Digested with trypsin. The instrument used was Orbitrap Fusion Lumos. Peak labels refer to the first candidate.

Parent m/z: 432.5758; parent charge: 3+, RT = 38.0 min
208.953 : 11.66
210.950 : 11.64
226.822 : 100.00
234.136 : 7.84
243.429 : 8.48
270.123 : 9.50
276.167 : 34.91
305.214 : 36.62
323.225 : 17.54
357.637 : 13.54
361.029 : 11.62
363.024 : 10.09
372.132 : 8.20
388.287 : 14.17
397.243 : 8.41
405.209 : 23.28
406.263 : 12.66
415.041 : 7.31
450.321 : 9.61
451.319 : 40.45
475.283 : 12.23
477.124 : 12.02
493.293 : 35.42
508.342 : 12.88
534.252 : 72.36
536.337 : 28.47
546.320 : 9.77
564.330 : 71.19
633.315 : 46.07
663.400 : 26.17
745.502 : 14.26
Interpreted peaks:
276.167 y(2)
405.209 y(3)
534.252 y(4)
633.315 y(5)
406.263 b(1)
493.293 b(2)
564.330 b(3)
663.400 b(4)
475.283 b(2)-H2O
546.320 b(3)-H2O
536.337 a(3)
305.214 intact tag
Peptide matches:
  [+304.2071]-TSAVVEETR (confidence 0.99)
Modified residues: a TMTpro tag on the N-terminus | Formula: C48[13C]7H95N13[15N]2O20 | Theoretical neutral mass: 1294.7053 Da | Precursor error: +0.2 ppm | Matched intensity: 55% | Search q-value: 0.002 | Observed mass: 1294.706 Da | Residues whose order the peaks leave open: T8-R9